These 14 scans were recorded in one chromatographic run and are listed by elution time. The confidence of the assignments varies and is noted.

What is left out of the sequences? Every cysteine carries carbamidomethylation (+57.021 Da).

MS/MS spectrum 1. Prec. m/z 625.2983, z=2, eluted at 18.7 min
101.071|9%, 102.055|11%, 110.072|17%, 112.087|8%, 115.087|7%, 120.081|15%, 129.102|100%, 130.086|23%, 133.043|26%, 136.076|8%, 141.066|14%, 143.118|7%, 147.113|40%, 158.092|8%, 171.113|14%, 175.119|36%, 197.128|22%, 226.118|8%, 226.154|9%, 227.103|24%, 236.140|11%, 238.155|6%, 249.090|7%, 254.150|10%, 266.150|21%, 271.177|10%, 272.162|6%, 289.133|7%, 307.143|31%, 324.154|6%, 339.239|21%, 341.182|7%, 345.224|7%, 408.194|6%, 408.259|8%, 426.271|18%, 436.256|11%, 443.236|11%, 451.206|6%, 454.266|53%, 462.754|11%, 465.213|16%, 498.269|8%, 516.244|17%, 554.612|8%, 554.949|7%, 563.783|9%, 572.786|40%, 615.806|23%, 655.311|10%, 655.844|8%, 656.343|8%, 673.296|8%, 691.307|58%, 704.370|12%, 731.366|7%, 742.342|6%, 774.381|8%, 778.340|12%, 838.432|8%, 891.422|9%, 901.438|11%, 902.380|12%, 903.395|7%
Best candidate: TGRQVNCQMR - 0.90
Chemical formula: C47H84N20O16S2
Calculated monoisotopic mass: 1248.5816 Da
Protein match: Tudor domain-containing protein 7 (TDRD7, Q8NHU6)
Residues: 97-106
Species: Homo sapiens
Marked peaks: 175.119: y1+ | 443.236: b4+ | 656.343: b6+ | 158.092: y1-NH3+ | 289.133: y2-NH3+ | 141.066: b2-H2O+ | 101.071: Q immonium | 112.087: R-NH3 immonium | 133.043: C(cam) immonium

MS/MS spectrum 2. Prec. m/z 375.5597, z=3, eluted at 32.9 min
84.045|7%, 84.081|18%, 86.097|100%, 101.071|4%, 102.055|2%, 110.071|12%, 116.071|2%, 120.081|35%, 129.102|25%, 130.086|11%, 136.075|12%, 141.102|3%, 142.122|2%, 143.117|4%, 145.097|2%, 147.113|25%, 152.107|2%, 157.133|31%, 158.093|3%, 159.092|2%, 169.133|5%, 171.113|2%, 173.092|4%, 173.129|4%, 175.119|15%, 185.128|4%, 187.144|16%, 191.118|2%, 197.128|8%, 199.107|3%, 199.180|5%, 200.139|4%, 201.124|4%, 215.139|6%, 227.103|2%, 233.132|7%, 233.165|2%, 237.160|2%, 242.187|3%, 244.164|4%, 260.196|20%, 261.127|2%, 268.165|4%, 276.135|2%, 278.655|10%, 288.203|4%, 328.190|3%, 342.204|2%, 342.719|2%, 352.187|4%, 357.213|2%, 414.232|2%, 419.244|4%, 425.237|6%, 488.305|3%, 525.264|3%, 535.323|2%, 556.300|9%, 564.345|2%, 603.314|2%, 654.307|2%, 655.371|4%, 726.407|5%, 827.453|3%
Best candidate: AILTAVHMIR - 0.99
Chemical formula: C50H89N15O12S
Calculated monoisotopic mass: 1123.6536 Da
Protein match: AP-1 complex subunit gamma-like 2 (AP1G2, O75843)
Residues: 158-167
Species: Homo sapiens
Marked peaks: 175.119: y1+ | 288.203: y2+ | 419.244: y3+ | 556.300: y4+ | 278.655: y4++ | 655.371: y5+ | 328.190: y5++ | 726.407: y6+ | 827.453: y7+ | 414.232: y7++ | 185.128: b2+ | 158.093: y1-NH3+ | 157.133: a2+ | 143.117: int. AV-CO | 145.097: int. TA-CO | 171.113: int. AV | 173.092: int. TA | 187.144: int. LT-CO | 197.128: int. LT-H2O | 215.139: int. LT | 86.097: L/I immonium | 110.071: H immonium

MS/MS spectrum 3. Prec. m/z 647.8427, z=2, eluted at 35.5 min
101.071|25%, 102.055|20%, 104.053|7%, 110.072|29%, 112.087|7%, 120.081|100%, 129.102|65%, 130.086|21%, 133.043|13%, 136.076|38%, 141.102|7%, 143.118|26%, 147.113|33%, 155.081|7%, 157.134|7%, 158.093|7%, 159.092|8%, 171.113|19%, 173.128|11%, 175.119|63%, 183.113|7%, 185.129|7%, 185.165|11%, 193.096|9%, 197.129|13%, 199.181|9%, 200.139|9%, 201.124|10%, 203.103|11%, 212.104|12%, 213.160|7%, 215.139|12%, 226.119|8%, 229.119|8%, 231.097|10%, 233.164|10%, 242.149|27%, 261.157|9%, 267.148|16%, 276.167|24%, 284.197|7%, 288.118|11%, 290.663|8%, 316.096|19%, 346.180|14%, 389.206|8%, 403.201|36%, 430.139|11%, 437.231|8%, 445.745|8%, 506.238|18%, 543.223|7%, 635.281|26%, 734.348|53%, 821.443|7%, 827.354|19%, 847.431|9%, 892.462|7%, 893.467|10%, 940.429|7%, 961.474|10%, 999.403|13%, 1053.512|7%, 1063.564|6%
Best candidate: AAVLIYASDDTR - 0.90
Chemical formula: C56H91N15O20
Calculated monoisotopic mass: 1293.6565 Da
Protein match: Alpha-L-iduronidase (IDUA, P35475)
Residues: 436-447
Species: Homo sapiens
Marked peaks: 175.119: y1+ | 276.167: y2+ | 827.354: y7+ | 940.429: y8+ | 1053.512: y9+ | 242.149: b3+ | 158.093: y1-NH3+ | 112.087: R-NH3 immonium | 136.076: Y immonium

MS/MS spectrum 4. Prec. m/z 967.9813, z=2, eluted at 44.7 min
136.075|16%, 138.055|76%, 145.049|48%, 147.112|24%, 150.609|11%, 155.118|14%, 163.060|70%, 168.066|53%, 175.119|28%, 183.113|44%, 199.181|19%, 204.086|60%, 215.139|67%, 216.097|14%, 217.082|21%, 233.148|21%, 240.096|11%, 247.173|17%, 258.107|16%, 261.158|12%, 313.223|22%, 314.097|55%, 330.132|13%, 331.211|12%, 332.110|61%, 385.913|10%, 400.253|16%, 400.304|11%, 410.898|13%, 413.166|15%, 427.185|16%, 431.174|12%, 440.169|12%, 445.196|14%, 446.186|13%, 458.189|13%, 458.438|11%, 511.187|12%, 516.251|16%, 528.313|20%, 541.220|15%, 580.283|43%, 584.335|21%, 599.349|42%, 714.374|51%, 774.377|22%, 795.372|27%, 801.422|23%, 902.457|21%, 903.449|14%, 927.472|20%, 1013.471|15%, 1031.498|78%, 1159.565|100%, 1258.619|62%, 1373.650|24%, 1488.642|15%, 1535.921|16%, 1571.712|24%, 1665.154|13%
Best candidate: KLASQADSTEQVDDTILT - 0.99
Chemical formula: C80H135N21O34
Calculated monoisotopic mass: 1933.9480 Da
Protein match: Stalled ribosome sensor GCN1 (GCN1, Q92616)
Residues: 2654-2671
Species: Homo sapiens
Marked peaks: 233.148: y2+ | 313.223: b3+ | 400.253: b4+ | 528.313: b5+ | 599.349: b6+ | 714.374: b7+ | 902.457: b9+ | 1031.498: b10+ | 516.251: b10++ | 1159.565: b11+ | 580.283: b11++ | 1258.619: b12+ | 1373.650: b13+ | 795.372: b15++ | 215.139: y2-H2O+ | 1571.712: b15-H2O+ | 216.097: int. SQ | 217.082: int. DT | 240.096: int. EQ-H2O | 258.107: int. EQ | 314.097: int. DDT-H2O | 332.110: int. DDT | 431.174: int. VDDT | 446.186: int. STEQ | 458.189: int. QVDD

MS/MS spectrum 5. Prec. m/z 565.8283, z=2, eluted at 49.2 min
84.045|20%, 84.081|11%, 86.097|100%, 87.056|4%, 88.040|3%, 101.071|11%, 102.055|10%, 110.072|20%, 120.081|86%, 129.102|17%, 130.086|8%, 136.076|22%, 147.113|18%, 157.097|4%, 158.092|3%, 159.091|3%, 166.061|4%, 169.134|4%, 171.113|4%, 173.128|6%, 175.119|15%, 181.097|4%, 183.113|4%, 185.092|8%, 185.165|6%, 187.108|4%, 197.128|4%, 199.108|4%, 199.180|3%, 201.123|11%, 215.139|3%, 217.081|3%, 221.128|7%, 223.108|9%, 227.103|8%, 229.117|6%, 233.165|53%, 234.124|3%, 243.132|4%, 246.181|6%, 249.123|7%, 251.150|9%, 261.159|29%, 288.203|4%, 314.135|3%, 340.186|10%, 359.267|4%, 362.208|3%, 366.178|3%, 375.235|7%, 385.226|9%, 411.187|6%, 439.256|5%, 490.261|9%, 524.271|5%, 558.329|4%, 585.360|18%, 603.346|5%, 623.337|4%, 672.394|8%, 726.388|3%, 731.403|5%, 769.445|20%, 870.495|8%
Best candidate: LFTPSPEIVK - 0.99
Chemical formula: C54H87N11O15
Calculated monoisotopic mass: 1129.6383 Da
Protein match: Polyribonucleotide nucleotidyltransferase 1, mitochondrial (PNPT1, Q8TCS8)
Residues: 276-285
Species: Homo sapiens
Marked peaks: 147.113: y1+ | 246.181: y2+ | 359.267: y3+ | 585.360: y5+ | 672.394: y6+ | 769.445: y7+ | 385.226: y7++ | 870.495: y8+ | 261.159: b2+ | 362.208: b3+ | 129.102: y1-H2O+ | 130.086: y1-NH3+ | 233.165: a2+ | 157.097: int. PS-CO | 171.113: int. TP-CO | 181.097: int. TP-H2O | 185.092: int. PS | 199.108: int. TP | 215.139: int. EI-CO | 221.128: int. FT-CO | 227.103: int. PE | 243.132: int. EI | 249.123: int. FT | 314.135: int. SPE | 340.186: int. PEI | 411.187: int. PSPE | 439.256: int. PEIV | 524.271: int. PSPEI | 623.337: int. PSPEIV | 84.045: E-H2O immonium | 84.081: K-NH3 immonium | 86.097: L/I immonium | 102.055: E immonium | 120.081: F immonium

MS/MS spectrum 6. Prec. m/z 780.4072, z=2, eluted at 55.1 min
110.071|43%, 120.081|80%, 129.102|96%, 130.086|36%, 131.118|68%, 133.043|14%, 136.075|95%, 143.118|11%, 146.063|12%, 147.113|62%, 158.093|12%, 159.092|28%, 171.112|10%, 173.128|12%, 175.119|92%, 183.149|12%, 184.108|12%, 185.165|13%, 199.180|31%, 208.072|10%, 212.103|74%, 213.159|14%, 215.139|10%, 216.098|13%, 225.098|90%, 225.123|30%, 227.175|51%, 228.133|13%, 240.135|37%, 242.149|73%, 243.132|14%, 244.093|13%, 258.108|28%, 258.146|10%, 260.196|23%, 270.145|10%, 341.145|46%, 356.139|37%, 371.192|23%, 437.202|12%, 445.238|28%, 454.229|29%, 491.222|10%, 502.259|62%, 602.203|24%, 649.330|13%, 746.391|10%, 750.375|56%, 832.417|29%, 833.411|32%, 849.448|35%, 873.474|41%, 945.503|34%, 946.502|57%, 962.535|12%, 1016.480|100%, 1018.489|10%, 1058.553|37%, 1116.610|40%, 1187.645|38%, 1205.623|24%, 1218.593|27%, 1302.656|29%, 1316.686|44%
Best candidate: ASVPNELVTFGPNSK - 0.99
Chemical formula: C69H110N18O23
Calculated monoisotopic mass: 1558.7991 Da
Protein match: Protocadherin Fat 2 (FAT2, Q9NYQ8)
Residues: 4122-4136
Species: Homo sapiens
Marked peaks: 147.113: y1+ | 445.238: y4+ | 502.259: y5+ | 649.330: y6+ | 750.375: y7+ | 849.448: y8+ | 962.535: y9+ | 1205.623: y11+ | 1302.656: y12+ | 258.146: b3+ | 1058.553: b10+ | 129.102: y1-H2O+ | 130.086: y1-NH3+ | 832.417: y8-NH3+ | 945.503: y9-NH3+ | 240.135: b3-H2O+ | 341.145: int. PNE | 454.229: int. PNEL | 120.081: F immonium

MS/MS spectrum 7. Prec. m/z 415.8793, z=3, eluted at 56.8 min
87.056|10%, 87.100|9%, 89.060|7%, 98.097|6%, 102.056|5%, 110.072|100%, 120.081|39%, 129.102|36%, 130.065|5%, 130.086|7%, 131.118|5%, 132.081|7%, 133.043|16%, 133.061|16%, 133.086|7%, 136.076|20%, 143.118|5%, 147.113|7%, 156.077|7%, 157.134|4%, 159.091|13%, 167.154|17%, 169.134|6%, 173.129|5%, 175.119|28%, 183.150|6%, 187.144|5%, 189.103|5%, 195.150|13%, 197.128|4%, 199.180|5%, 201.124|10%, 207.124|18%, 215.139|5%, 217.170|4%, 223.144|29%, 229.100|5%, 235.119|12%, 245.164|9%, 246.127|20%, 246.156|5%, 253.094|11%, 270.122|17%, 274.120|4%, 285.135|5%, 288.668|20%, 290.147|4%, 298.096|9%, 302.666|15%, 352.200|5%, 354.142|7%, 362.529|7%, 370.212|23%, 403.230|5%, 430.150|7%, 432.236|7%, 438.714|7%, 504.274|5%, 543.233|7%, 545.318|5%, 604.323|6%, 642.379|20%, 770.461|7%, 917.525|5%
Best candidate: QAAVDICAELR - 0.35
Marked peaks: 175.119: y1+ | 438.714: y7++ | 370.212: b4+ | 352.200: b4-H2O+ | 102.056: E immonium | 133.043: C(cam) immonium

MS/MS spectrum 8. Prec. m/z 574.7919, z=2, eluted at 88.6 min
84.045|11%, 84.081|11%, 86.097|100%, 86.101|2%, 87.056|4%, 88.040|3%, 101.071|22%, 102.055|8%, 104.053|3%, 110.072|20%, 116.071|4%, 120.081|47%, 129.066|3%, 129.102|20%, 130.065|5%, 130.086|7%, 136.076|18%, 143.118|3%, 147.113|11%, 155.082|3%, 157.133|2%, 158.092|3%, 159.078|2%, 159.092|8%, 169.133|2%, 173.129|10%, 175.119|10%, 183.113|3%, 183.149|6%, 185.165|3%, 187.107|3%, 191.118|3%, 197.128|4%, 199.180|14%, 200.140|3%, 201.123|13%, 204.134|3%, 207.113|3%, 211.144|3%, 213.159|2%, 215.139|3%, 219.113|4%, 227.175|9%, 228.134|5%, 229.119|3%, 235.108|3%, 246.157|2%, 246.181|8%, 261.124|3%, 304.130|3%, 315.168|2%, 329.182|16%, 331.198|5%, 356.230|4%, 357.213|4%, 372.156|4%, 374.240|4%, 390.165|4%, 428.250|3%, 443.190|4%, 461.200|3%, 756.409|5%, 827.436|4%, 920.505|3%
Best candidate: SSFASLFSFR - 0.60
Marked peaks: 175.119: y1+ | 756.409: y6+ | 827.436: y7+ | 158.092: y1-NH3+ | 304.130: b3-H2O+ | 86.097: L/I immonium | 120.081: F immonium

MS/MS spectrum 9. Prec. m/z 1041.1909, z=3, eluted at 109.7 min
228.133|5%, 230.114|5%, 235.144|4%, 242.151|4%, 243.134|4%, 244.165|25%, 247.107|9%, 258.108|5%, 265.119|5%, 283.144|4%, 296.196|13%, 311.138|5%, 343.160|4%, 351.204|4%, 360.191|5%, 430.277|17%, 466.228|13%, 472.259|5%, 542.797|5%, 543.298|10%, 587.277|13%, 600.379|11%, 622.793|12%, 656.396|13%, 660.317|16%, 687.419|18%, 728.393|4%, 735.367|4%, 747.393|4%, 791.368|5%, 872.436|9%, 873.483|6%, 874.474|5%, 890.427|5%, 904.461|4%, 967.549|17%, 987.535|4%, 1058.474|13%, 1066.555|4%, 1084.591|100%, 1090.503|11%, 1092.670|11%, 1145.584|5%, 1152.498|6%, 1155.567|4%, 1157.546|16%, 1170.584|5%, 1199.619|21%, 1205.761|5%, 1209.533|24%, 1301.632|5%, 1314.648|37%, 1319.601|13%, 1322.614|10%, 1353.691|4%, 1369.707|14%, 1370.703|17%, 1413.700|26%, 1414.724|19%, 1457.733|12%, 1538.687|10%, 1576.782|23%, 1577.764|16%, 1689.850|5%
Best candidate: EEFKQEVEATAGLLYVDDPNWSGIGVVR - 0.99
Chemical formula: C140H213N35O46
Calculated monoisotopic mass: 3120.5404 Da
Protein match: Pyridoxal-dependent decarboxylase domain-containing protein 1 (PDXDC1, Q6P996)
Residues: 497-524
Species: Homo sapiens
Marked peaks: 430.277: y4+ | 600.379: y6+ | 687.419: y7+ | 873.483: y8+ | 987.535: y9+ | 1084.591: y10+ | 542.797: y10++ | 1199.619: y11+ | 1314.648: y12+ | 1413.700: y13+ | 1576.782: y14+ | 1689.850: y15+ | 791.368: b6+ | 890.427: b7+ | 1090.503: b9+ | 1319.601: b12+ | 660.317: b12++ | 904.461: b16++ | 587.277: b10-H2O++ | 622.793: b11-H2O++ | 228.133: int. GIG | 230.114: int. TAG | 242.151: int. AGL | 258.108: int. QE
Probably mixed in: YPSSNPESPVVIFYSEIGSEEFSNFHR (3+), giving 1058.474: b10+ | 1157.546: b11+ | 1209.533: y10+ | 1322.614: y11+ | 1538.687: y13+

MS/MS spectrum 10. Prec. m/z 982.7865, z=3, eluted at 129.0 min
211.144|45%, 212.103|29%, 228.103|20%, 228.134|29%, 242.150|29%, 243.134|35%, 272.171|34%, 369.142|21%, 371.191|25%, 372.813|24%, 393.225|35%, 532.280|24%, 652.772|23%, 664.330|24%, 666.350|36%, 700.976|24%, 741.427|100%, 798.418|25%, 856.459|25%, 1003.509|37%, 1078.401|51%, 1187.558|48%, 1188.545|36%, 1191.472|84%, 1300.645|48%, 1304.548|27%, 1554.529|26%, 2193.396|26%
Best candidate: DLCRDECEILENVLCQTEYIFAR - 0.90
Chemical formula: C124H196N34O43S3
Calculated monoisotopic mass: 2945.3358 Da
Protein match: Inactive tyrosine-protein kinase transmembrane receptor ROR1 (ROR1, Q01973)
Residues: 246-268
Species: Homo sapiens
Marked peaks: 393.225: y3+ | 798.418: y6+ | 1187.558: y9+ | 1300.645: y10+ | 1078.401: b8+ | 1191.472: b9+ | 1304.548: b10+ | 652.772: b10++

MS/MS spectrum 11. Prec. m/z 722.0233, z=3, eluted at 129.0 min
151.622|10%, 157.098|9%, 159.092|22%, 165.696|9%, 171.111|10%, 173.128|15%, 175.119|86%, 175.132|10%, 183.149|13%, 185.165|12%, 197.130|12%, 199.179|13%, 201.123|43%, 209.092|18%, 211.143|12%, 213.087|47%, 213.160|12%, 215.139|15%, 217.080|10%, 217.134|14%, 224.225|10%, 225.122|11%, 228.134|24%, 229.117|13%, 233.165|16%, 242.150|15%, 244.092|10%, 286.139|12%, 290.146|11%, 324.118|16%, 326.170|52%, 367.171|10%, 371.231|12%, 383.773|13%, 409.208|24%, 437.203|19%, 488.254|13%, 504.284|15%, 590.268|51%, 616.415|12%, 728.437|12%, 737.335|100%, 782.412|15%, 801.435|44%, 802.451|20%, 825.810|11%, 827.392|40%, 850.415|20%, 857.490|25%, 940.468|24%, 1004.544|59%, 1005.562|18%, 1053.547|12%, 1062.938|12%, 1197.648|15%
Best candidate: [-17.0265]-QPDLFKDIINM[+15.9949]LFYHDR - 0.99
Chemical formula: C100H146N24O28S
Calculated monoisotopic mass: 2163.0459 Da
Protein match: Glycogen phosphorylase, liver form (PYGL, P06737)
Residues: 755-771
Species: Homo sapiens
Marked peaks: 175.119: y1+ | 290.146: y2+ | 590.268: y4+ | 737.335: y5+ | 850.415: y6+ | 209.092: b2+ | 324.118: b3+ | 437.203: b4+ | 827.392: b7+ | 940.468: b8+ | 1053.547: b9+ | 409.208: a4+ | 326.170: int. PDL | 488.254: int. IINM[+15.9949] | 504.284: int. DLFK

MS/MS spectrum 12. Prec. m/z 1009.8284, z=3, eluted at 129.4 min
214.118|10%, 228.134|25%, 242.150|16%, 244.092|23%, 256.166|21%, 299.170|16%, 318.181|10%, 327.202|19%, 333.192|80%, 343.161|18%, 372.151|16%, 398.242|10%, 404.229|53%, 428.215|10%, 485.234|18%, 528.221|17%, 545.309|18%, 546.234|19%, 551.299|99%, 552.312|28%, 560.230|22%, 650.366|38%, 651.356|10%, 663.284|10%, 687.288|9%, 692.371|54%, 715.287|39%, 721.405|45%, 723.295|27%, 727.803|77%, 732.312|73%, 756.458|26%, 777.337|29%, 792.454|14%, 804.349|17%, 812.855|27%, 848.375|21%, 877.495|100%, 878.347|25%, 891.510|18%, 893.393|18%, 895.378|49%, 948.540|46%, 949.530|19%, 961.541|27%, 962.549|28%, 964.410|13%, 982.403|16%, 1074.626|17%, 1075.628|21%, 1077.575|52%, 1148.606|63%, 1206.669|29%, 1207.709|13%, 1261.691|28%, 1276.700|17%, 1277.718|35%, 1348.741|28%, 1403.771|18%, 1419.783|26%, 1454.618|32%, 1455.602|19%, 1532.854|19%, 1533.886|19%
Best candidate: WSACNIYSTQNEVAAALAEAGVAVFAWK - 0.99
Chemical formula: C137H203N35O41S
Calculated monoisotopic mass: 3026.4596 Da
Protein match: S-adenosylhomocysteine hydrolase-like protein 1 (AHCYL1, O43865)
Residues: 174-201
Species: Homo sapiens
Marked peaks: 333.192: y2+ | 404.229: y3+ | 551.299: y4+ | 650.366: y5+ | 721.405: y6+ | 877.495: y8+ | 948.540: y9+ | 1077.575: y10+ | 1148.606: y11+ | 1261.691: y12+ | 1403.771: y14+ | 732.312: b6+ | 895.378: b7+ | 982.403: b8+ | 1454.618: b12+ | 715.287: b6-NH3+ | 878.347: b7-NH3+ | 964.410: b8-H2O+ | 214.118: int. AAA | 228.134: int. NI | 242.150: int. VAA | 244.092: int. NE | 256.166: int. AAL | 299.170: int. AGVA | 318.181: int. AVF | 327.202: int. AAAL | 343.161: int. NEV | 372.151: int. QNE

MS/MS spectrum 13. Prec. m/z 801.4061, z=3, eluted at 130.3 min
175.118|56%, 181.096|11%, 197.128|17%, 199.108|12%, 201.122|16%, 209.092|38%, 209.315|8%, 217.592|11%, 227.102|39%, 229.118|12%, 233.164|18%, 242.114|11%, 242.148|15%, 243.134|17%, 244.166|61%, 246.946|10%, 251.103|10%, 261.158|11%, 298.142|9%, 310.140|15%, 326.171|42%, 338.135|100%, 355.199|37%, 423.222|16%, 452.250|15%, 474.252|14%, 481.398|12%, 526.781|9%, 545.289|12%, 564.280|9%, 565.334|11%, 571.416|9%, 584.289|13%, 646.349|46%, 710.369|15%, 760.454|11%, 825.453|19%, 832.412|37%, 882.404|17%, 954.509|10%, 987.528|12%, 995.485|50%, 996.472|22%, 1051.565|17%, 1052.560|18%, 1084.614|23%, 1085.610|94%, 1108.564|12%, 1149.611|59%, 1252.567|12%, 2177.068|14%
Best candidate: LFSSFGQDILDALYWTATEPK - 0.90
Chemical formula: C113H164N24O34
Calculated monoisotopic mass: 2401.1842 Da
Protein match: Transmembrane anterior posterior transformation protein 1 homolog (TAPT1, Q6NXT6)
Residues: 209-229
Species: Homo sapiens
Marked peaks: 244.166: y2+ | 474.252: y4+ | 545.289: y5+ | 646.349: y6+ | 832.412: y7+ | 261.158: b2+ | 882.404: b8+ | 995.485: b9+ | 1108.564: b10+ | 355.199: y3-H2O+ | 229.118: y4-NH3++ | 564.280: b5-H2O+ | 233.164: a2+

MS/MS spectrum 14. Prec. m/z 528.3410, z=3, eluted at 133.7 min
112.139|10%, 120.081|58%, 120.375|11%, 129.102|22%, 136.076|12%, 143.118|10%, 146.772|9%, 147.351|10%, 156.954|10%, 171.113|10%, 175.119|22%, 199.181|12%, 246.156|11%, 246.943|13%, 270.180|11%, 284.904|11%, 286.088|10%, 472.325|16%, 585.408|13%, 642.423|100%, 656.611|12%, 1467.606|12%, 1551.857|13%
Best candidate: LGVIGFAGLIGLLLAR - 0.90
Chemical formula: C76H131N19O17
Calculated monoisotopic mass: 1581.9970 Da
Protein match: MICOS complex subunit MIC26 (APOO, Q9BUR5)
Residues: 114-129
Species: Homo sapiens
Marked peaks: 175.119: y1+ | 246.156: y2+ | 472.325: y4+ | 585.408: y5+ | 171.113: b2+ | 270.180: b3+ | 143.118: a2+ | 120.081: F immonium

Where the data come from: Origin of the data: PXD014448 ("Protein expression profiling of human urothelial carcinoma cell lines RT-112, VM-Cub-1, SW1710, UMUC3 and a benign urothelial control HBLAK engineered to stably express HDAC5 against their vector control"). Derived from Homo sapiens. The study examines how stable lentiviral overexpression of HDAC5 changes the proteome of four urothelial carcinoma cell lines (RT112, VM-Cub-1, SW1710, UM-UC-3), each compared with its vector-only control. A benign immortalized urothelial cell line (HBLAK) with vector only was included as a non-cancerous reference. The digest was prepared with trypsin. MS2 spectra: HCD, acquired on Q Exactive.